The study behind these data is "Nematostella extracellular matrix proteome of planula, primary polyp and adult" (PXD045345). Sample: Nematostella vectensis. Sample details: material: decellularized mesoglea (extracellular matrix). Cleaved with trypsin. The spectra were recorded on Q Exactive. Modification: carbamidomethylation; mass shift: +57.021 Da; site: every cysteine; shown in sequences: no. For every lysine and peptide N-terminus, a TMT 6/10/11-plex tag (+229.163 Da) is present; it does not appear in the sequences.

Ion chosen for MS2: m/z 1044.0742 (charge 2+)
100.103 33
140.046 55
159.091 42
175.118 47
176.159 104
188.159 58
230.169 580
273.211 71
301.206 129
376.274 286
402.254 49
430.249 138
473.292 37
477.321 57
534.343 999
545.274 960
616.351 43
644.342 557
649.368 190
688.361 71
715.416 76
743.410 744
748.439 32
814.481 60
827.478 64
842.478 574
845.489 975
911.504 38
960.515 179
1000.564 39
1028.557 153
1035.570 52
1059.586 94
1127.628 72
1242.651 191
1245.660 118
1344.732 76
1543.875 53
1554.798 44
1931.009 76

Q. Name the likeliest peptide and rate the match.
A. AEDVVVWVDPVDGTK [99%]

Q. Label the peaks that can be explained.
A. 159.091 immonium W, 230.169 cleaved tag, 273.211 a1, 301.206 b1, 376.274 y1, 402.254 a2, 430.249 b2, 477.321 y2, 534.343 y3, 545.274 b3, 616.351 a4, 644.342 b4, 649.368 y4, 715.416 a5, 743.410 b5, 748.439 y5, 814.481 a6, 827.478 y6-H2O, 842.478 b6, 845.489 y6, 960.515 y7, 1000.564 a7, 1028.557 b7, 1059.586 y8, 1127.628 b8, 1242.651 b9, 1245.660 y9, 1344.732 y10

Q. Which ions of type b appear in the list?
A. b1, b2, b3, b4, b5, b6, b7, b8 and b9.